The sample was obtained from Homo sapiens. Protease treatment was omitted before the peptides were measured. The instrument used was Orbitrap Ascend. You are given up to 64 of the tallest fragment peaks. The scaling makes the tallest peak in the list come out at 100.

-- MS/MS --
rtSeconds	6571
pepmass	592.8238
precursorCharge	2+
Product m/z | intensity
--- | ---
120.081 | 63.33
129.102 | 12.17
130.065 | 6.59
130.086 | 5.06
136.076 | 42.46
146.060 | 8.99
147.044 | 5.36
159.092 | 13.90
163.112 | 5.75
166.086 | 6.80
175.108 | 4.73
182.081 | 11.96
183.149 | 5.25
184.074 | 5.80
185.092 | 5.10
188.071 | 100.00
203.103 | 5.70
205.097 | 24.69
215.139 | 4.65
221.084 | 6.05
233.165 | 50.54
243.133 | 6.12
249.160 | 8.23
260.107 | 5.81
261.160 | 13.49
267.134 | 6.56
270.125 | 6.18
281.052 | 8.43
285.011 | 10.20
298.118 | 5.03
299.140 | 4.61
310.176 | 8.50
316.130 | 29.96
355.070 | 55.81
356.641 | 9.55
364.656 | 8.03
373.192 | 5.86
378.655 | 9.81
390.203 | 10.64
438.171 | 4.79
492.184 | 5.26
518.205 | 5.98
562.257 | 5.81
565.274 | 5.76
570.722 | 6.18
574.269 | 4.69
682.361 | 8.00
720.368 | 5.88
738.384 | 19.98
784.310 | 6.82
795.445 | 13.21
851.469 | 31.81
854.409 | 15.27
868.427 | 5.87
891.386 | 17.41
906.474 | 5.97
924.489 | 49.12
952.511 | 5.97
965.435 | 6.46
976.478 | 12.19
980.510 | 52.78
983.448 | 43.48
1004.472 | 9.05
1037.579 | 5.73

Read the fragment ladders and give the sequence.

Precursor m/z 592.8238 at 2+ works out to 1183.633 Da neutral mass.

For the y series, read from the C-terminus and start from water plus a proton (19.018):
y1 182.081: +163.063 = Y
y2 310.176: +128.095 = K
y 682.361: +372.185 = an unassigned stretch
y 795.445: +113.084 = L/I
y 924.489: +129.044 = E
y 1037.579: +113.090 = L/I
From the last y ion to the whole peptide (MH+): 147.06 = F

b ions read from the N-terminal end; the starting point is a proton (1.007):
b2 261.160: +260.153 = possibly F + L/I (order not shown)
b3 390.203: +129.043 = E

The steps fix FLEL{372.185}KY, where a mass stands for residues that they leave open. Mass does not tell L from I, so L stands for either.

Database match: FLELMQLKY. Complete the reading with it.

372.185 Da is MQL, whose residues add up to 372.183.
The peptide's calculated mass is 1183.631 Da.

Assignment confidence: 0.95
What each peak is: 120.081: imm F, 233.165: a2, 924.489: y7, 136.076: imm Y, 261.160: b2, 795.445: y6, 182.081: y1, 390.203: b3, 310.176: y2, 682.361: y5, 906.474: y7-18, 373.192: int LMQ, 1037.579: y8